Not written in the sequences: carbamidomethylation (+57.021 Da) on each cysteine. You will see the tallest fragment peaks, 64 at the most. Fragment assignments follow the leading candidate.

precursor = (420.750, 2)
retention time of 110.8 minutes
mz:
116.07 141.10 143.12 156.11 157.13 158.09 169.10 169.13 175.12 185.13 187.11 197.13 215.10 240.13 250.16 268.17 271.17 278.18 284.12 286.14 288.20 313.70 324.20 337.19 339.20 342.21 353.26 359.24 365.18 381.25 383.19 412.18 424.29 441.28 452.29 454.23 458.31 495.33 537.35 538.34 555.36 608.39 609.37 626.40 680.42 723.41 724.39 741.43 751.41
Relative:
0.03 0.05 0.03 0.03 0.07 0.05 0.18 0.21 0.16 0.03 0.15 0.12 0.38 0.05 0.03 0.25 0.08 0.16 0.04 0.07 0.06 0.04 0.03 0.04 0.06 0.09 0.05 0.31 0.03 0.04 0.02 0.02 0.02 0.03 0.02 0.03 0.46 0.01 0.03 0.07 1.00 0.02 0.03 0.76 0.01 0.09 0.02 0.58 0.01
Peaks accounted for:
| m/z | ion |
|---|---|
| 175.12 | y1 |
| 288.20 | y2 |
| 359.24 | y3 |
| 458.31 | y4 |
| 555.36 | y5 |
| 278.18 | y5²⁺ |
| 626.40 | y6 |
| 313.70 | y6²⁺ |
| 741.43 | y7 |
| 215.10 | b2 |
| 286.14 | b3 |
| 383.19 | b4 |
| 158.09 | y1-NH3 |
| 271.17 | y2-NH3 |
| 342.21 | y3-NH3 |
| 441.28 | y4-NH3 |
| 538.34 | y5-NH3 |
| 609.37 | y6-NH3 |
| 723.41 | y7-H2O |
| 724.39 | y7-NH3 |
| 365.18 | b4-H2O |
| 187.11 | a2 |
| 141.10 | int AP-CO |
| 157.13 | int AI-CO |
| 169.10 | int AP |
| 169.13 | int PV-CO |
| 185.13 | int AI |
| 197.13 | int PV |
| 268.17 | int APV |
| 284.12 | int DAP |
| 339.20 | int APVA |
| 381.25 | int PVAI |
Assignment: VDAPVAIR
Posterior probability: 0.99
Modified residues: none | Elemental formula: C37H65N11O11 | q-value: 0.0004 | Neutral mass: 839.485 Da | Stretches of unproven order: none

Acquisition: The sample derives from Arabidopsis thaliana. The sample: material: seedlings, GFP immunoprecipitate; extract: anti-GFP co-immunoprecipitation. Enzyme: trypsin. Mass spectrometer: TripleTOF 5600.